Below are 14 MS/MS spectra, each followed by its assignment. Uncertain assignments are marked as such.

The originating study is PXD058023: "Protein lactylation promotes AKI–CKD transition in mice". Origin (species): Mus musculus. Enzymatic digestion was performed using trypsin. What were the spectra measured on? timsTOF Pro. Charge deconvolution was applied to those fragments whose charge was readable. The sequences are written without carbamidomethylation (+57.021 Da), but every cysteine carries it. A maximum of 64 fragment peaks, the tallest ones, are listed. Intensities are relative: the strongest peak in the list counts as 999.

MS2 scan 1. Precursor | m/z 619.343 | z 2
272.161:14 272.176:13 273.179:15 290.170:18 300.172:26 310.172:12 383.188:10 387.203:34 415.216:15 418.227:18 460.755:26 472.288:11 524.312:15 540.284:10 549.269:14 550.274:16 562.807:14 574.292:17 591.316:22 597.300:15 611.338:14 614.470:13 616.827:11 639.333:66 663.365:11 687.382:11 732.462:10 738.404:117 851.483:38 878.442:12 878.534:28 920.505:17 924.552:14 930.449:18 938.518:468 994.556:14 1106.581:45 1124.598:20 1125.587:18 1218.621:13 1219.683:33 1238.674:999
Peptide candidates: {"LWSIVDK(+86.04)YK": "90%"}
Chemical formula: C60H92N12O16 | Share of listed intensity explained: 40% | Cleavages seen: 7 of 8
Peak identities:
ion	m/z
a2	272.176
b2	300.172
y2	310.172
b3	387.203
internal-SIVD	415.216
y7-H2O 2+	460.755
y3	524.312
y8 2+	562.807
y4	639.333
y5	738.404
y6	851.483
y7-H2O	920.505
y7	938.518
y8-H2O	1106.581
y8	1124.598

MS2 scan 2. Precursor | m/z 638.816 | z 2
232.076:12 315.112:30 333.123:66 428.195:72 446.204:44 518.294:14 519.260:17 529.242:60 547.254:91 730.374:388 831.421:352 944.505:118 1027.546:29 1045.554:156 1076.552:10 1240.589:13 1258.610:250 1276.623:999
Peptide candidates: {"CATITPDEK(+86.04)R": "90%"}
Chemical formula: C52H89N15O20S | Share of listed intensity explained: 90% | Cleavages seen: 5 of 9
Peak identities:
ion	m/z
b2	232.076
b3-H2O	315.112
b3	333.123
b4-H2O	428.195
b4	446.204
y3	518.294
a5	519.260
b5-H2O	529.242
b5	547.254
y5	730.374
y6	831.421
y7	944.505
y8-H2O	1027.546
y8	1045.554
prec	1276.623

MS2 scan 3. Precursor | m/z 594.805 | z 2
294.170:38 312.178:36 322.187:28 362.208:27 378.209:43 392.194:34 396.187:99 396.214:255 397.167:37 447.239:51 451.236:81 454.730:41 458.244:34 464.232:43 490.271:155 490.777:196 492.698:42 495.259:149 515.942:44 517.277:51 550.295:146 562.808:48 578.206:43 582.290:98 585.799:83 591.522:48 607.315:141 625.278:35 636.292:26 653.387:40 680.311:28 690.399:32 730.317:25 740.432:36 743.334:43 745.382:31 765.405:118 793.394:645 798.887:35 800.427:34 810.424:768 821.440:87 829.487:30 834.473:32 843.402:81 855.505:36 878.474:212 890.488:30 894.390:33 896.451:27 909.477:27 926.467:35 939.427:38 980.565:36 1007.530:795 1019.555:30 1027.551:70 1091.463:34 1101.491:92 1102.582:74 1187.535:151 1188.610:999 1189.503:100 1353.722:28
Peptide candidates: {"LAHEVGWK(+86.04)Y": "90%"}
Chemical formula: C57H81N13O15 | Share of listed intensity explained: 36% | Cleavages seen: 6 of 8 | Termini: one end was not made by the enzyme
Peak identities:
ion	m/z
b3	322.187
y2	396.214
b4	451.236
b8-H2O 2+	495.259
b5	550.295
y3	582.290
prec-H2O 2+	585.799
b6	607.315
a7	765.405
b7	793.394
b8	1007.530

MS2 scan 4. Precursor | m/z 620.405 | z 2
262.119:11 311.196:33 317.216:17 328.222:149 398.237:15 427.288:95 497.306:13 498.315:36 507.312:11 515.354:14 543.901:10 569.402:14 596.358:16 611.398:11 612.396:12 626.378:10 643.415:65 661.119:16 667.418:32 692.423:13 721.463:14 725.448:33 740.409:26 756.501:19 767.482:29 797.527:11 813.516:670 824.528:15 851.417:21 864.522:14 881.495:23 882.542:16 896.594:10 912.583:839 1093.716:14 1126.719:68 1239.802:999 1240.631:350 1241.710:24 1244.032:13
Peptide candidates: {"LK(+86.04)VGLQVVAVK": "90%"}
Chemical formula: C58H106N14O15 | Share of listed intensity explained: 81% | Cleavages seen: 9 of 10
Peak identities:
ion	m/z
b2-NH3	311.196
y3	317.216
b2	328.222
internal-VGLQ	398.237
b3	427.288
y5	515.354
prec-H2O 2+	611.398
y6-NH3	626.378
y6	643.415
b6	725.448
y7	756.501
y8	813.516
b7	824.528
y9	912.583
b10	1093.716
y10	1126.719
prec	1239.802

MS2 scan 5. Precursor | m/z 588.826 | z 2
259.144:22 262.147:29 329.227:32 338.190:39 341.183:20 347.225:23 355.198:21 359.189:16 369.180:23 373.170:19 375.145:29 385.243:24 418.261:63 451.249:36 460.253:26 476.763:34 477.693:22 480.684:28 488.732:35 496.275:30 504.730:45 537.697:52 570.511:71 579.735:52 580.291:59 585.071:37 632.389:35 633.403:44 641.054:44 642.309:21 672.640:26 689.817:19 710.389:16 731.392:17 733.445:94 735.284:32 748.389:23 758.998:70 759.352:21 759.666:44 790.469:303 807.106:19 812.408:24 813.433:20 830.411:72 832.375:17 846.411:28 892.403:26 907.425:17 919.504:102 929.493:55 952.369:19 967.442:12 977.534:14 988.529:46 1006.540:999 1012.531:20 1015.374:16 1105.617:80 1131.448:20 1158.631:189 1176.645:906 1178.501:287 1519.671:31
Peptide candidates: {"AVSEGTK(+86.04)AVTK": "90%"}
Chemical formula: C50H89N13O19 | Share of listed intensity explained: 63% | Cleavages seen: 9 of 10 | Termini: one end was not made by the enzyme
Peak identities:
ion	m/z
y3	347.225
b4-H2O	369.180
internal-VSEG	373.170
internal-K(+86.04)AV	385.243
y4	418.261
y8-H2O 2+	451.249
y8 2+	460.253
y5	632.389
y6	733.445
y7	790.469
b8-H2O	812.408
b8	830.411
y8	919.504
b9	929.493
y9-H2O	988.529
y9	1006.540
b10-H2O	1012.531
y10	1105.617
prec	1176.645

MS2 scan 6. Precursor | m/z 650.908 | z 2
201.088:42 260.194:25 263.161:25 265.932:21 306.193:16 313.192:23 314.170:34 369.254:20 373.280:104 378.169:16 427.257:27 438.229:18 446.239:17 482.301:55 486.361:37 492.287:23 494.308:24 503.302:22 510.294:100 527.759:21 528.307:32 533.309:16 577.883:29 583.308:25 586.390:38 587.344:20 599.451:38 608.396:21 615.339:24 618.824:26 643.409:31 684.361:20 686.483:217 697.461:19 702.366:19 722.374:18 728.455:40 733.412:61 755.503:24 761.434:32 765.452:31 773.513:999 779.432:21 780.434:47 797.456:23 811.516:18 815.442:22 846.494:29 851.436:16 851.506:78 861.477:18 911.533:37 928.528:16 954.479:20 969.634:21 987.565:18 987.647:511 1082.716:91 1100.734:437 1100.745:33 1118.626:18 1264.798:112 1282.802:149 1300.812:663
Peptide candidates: {"EAIK(+86.04)SSLIILK": "90%"}
Chemical formula: C60H109N13O18 | Share of listed intensity explained: 74% | Cleavages seen: 9 of 10
Peak identities:
ion	m/z
b2	201.088
y2	260.194
b3	314.170
y3	373.280
y4	486.361
b4-H2O	510.294
b4	528.307
y10-NH3 2+	577.883
y10 2+	586.390
a5	587.344
y5	599.451
b5	615.339
b6-H2O	684.361
y6	686.483
b6	702.366
y7-H2O	755.503
y7	773.513
b7-H2O	797.456
b7	815.442
b8	928.528
y8-H2O	969.634
y8	987.647
y9-H2O	1082.716
y9	1100.734
prec	1300.812

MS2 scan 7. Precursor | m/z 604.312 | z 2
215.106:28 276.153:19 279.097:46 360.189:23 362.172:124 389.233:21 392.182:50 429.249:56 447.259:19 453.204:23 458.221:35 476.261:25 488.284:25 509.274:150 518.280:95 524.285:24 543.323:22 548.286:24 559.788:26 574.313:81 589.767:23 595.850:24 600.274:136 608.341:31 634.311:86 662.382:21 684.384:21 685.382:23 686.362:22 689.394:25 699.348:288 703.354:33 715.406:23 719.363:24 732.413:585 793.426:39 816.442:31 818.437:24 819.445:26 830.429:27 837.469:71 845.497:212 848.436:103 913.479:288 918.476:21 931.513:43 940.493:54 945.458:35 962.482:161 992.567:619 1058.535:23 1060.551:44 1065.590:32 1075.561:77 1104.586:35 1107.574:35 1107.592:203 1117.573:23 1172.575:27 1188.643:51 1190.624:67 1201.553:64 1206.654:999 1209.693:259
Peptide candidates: {"YDLLEK(+86.04)NIN": "40%"}
Peak identities:
ion	m/z
b2	279.097
y3	360.189
b3	392.182
y4	574.313
b5	634.311
y5	703.354
y6	816.442
b6-H2O	830.429
b6	848.436
b7-NH3	945.458
b7	962.482
b8-NH3	1058.535
b8	1075.561

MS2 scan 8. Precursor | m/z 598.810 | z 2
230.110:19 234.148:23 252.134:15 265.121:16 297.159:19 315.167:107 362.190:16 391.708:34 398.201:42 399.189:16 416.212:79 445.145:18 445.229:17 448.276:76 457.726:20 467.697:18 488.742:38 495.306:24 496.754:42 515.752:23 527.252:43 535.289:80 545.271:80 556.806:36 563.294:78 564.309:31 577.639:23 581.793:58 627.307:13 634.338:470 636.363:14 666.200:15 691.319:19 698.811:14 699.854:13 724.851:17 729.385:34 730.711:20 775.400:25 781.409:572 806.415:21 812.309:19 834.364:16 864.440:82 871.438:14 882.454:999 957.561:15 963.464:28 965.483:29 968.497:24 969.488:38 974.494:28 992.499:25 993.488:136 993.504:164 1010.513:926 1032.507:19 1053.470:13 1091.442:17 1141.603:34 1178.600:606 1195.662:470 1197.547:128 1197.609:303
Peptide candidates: {"SVQTFADK(+86.04)SK": "90%"}
Chemical formula: C52H85N13O19 | Share of listed intensity explained: 58% | Cleavages seen: 6 of 9
Peak identities:
ion	m/z
y2	234.148
b3-H2O	297.159
b3	315.167
b4-H2O	398.201
b4-NH3	399.189
b4	416.212
y3	448.276
y8-H2O 2+	496.754
b5-H2O	545.271
y5	634.338
y6	781.409
y7-H2O	864.440
y7	882.454
b8	963.464
y8-H2O	992.499
y8-NH3	993.488
y8	1010.513
b9-H2O	1032.507

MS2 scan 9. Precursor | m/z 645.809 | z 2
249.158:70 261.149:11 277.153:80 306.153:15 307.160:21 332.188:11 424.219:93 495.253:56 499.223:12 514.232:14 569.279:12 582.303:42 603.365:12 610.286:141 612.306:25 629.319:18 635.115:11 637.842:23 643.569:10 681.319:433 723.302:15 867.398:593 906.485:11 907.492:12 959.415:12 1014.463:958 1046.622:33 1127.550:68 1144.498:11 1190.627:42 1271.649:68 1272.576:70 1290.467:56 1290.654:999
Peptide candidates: {"YLFWADYGQK": "99%"}
Chemical formula: C64H83N13O16 | Share of listed intensity explained: 63% | Cleavages seen: 8 of 9
Peak identities:
ion	m/z
a2	249.158
b2	277.153
y3	332.188
b3	424.219
y4	495.253
y8-NH3 2+	499.223
y5	610.286
y6	681.319
y7	867.398
b7	959.415
y8	1014.463
y9	1127.550
b9	1144.498

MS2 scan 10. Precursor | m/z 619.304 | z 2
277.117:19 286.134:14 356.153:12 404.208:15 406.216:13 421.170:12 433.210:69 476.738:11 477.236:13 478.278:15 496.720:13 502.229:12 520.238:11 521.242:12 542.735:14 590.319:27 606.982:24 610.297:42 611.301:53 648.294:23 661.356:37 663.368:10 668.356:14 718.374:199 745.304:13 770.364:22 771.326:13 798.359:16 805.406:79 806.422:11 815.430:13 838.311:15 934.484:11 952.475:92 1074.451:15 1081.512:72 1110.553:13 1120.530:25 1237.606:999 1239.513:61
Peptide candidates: {"VGEFSGANK(+72.02)EK": "85%"}
Chemical formula: C53H84N14O20 | Share of listed intensity explained: 81% | Cleavages seen: 6 of 10
Peak identities:
ion	m/z
b3	286.134
internal-GEFS	421.170
b4	433.210
y8 2+	476.738
y8 2+ M+1	477.236
b5-H2O	502.229
b5	520.238
y4	590.319
prec-H2O 2+	610.297
b7	648.294
y5	661.356
y6	718.374
b8-NH3	745.304
y7	805.406
y8	952.475
y9	1081.512
y10-H2O	1120.530
prec	1237.606

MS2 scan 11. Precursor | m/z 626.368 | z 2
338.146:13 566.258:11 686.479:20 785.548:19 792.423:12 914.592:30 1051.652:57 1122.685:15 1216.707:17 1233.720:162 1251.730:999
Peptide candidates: {"EAHEVILK(+86.04)VK": "35%"}
Peak identities:
ion	m/z
b3	338.146
b5	566.258
y5	686.479
y6	785.548
b7	792.423
y7	914.592
y8	1051.652
y9	1122.685
prec	1251.730

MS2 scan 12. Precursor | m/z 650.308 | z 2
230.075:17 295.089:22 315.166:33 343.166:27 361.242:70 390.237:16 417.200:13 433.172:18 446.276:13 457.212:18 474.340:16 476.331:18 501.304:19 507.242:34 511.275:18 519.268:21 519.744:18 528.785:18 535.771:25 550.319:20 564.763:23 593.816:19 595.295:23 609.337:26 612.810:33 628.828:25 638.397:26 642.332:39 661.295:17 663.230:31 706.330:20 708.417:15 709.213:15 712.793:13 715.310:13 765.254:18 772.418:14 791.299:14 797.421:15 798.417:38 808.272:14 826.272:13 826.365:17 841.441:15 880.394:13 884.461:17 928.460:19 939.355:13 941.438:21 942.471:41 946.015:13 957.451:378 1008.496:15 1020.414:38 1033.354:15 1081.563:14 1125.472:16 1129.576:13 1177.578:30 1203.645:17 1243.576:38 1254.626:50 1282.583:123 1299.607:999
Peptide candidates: {"GDGLCCYLK(+86.04)K": "65%", "GDGLCCYLKK(+86.04)": "25%"}
Peak identities for the first candidate:
ion	m/z
b3	230.075
a4	315.166
b4	343.166
y2	361.242
y7 2+	535.771
b6	663.230
y5	797.421
b7-H2O	808.272
b7	826.272
b8	939.355
y6	957.451
prec	1299.607

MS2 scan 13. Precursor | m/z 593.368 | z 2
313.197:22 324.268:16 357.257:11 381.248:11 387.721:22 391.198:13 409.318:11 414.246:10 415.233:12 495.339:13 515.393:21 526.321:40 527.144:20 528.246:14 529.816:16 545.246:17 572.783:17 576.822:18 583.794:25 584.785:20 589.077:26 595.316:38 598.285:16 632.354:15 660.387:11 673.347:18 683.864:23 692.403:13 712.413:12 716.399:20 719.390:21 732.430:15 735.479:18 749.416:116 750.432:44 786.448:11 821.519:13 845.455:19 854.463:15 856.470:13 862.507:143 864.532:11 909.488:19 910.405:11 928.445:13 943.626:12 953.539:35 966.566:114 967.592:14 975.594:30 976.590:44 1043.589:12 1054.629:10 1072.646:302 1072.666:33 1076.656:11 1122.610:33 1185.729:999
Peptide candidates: {"IPILGMK(+86.04)SLK": "55%", "IPILGMKSLK(+86.04)": "35%"}
Peak identities for the first candidate:
ion	m/z
internal-PILG	381.248
y5	692.403
y7	862.507
y8	975.594
y9-H2O	1054.629
y9	1072.646
prec	1185.729

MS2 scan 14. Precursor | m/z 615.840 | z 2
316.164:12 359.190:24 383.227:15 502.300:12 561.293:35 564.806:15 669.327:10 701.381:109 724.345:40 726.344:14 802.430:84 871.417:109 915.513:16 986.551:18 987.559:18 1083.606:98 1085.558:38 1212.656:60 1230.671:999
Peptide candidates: {"FPALTPEQK(+72.02)K": "60%", "FPALTPEQKK(+72.02)": "10%"}
Peak identities for the first candidate:
ion	m/z
b3	316.164
y5	701.381
y6	802.430
y7	915.513
y8	986.551
y8 M+1	987.559
y9	1083.606
prec	1230.671